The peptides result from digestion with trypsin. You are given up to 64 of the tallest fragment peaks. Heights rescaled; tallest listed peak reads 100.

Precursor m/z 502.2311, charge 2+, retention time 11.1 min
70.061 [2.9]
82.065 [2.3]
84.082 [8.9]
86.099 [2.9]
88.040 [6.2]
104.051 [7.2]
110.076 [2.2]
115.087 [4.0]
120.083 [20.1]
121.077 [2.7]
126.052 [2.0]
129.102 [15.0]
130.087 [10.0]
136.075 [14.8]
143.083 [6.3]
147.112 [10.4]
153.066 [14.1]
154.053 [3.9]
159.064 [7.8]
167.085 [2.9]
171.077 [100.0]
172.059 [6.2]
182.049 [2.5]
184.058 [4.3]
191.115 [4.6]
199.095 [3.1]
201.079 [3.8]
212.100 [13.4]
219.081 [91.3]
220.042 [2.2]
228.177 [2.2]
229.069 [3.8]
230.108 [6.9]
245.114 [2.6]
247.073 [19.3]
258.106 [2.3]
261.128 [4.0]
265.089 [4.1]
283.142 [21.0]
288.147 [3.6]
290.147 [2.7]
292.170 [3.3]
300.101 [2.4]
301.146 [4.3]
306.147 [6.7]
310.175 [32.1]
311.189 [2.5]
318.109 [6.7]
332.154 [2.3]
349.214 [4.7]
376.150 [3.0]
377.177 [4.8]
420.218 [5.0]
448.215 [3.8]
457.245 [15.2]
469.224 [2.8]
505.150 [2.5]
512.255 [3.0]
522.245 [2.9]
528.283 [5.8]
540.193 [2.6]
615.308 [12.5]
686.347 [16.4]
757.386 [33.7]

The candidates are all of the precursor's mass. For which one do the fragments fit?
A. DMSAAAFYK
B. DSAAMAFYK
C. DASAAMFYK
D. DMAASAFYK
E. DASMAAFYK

D - DMAASAFYK. Looking at matched b and y ions, we get 6 for A, 4 for B, 3 for C, 9 for D and 4 for E.

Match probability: 0.99
Assignments: 219.081 a2, 757.386 y7, 310.175 y2, 120.083 imm(F), 247.073 b2, 686.347 y6, 457.245 y3, 129.102 y1-H2O, 136.075 imm(Y), 212.100 int(AAS-H2O), 615.308 y5, 147.112 y1, 130.087 y1-NH3, 84.082 imm(K-NH3), 104.051 imm(M), 230.108 int(AAS), 306.147 int(SAF), 318.109 b3, 143.083 int(AA), 88.040 a1, 528.283 y4, 377.177 int(ASAF), 301.146 int(AASA), 115.087 int(AA-CO), 300.101 b3-H2O